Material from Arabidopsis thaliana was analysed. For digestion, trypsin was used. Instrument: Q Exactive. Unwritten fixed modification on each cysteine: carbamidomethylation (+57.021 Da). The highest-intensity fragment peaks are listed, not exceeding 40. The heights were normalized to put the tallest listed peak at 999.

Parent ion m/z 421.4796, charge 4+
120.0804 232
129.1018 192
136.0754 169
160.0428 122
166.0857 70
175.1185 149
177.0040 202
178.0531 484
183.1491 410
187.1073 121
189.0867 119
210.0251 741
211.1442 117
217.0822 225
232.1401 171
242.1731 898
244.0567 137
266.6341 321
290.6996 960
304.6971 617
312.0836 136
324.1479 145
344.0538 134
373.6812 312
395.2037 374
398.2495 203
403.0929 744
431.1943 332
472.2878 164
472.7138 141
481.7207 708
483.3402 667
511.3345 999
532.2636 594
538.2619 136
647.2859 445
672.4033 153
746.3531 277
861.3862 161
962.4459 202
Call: ALRGLPITDVDHYGR
Reliability: confident
Other possibilities: none close
Formula: C74H119N23O22
Theoretical neutral mass: 1681.8900 Da
Error: -0.4 ppm
Bonds covered: 11 of 14
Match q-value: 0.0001
Precursor neutral mass: 1681.889 Da
Annotated peaks: immonium Y = 136.0754, y1 = 175.1185, int LP-28 = 183.1491, int TD-28 = 189.0867, int LP = 211.1442, int TD = 217.0822, y2 = 232.1401, y4^2+ = 266.6341, b6^2+ = 304.6971, y5^2+ = 324.1479, y6^2+ = 373.6812, y3 = 395.2037, b4 = 398.2495, y7^2+ = 431.1943, y8-18^2+ = 472.7138, y8^2+ = 481.7207, a5 = 483.3402, b5 = 511.3345, y4 = 532.2636, y9^2+ = 538.2619, y5 = 647.2859, y6 = 746.3531, y7 = 861.3862